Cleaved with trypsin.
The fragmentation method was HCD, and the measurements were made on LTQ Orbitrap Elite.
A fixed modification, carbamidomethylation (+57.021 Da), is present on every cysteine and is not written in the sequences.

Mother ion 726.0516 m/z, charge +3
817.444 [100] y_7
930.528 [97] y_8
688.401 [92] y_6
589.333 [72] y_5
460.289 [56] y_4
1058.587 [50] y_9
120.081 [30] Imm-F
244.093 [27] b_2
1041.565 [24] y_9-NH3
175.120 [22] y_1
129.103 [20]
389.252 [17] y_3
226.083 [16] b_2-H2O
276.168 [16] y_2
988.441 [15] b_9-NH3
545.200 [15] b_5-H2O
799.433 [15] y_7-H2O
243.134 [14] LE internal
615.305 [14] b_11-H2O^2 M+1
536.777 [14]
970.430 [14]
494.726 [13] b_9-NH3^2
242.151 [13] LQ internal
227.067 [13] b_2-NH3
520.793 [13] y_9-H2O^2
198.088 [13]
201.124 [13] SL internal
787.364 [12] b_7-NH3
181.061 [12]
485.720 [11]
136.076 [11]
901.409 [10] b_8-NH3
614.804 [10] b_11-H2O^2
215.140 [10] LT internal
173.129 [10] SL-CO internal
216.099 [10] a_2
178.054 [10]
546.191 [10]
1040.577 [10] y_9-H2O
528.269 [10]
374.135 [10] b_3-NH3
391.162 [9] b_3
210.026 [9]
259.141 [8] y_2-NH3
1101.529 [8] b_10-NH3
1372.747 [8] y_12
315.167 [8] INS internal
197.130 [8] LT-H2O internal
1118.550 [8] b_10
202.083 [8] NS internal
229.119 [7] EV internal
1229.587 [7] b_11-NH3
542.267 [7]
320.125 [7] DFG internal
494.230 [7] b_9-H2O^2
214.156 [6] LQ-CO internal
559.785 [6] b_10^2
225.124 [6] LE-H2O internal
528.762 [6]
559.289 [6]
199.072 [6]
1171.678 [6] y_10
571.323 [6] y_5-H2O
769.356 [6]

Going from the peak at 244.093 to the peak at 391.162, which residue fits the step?
The gap is 147.069, which matches phenylalanine (F), residue mass 147.068.

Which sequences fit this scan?
QDFGDKINSLQLEVEALTR
Estimated probability: 99%

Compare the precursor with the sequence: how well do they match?
Against the calculated m/z of 726.0463, the error is +7.3 ppm.

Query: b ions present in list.
b2, b3 and b10.

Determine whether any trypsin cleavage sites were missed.
After K6; 1 in total.

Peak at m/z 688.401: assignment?
m/z 688.401 = y_6; the last 6 residues (VEALTR), charge 1+.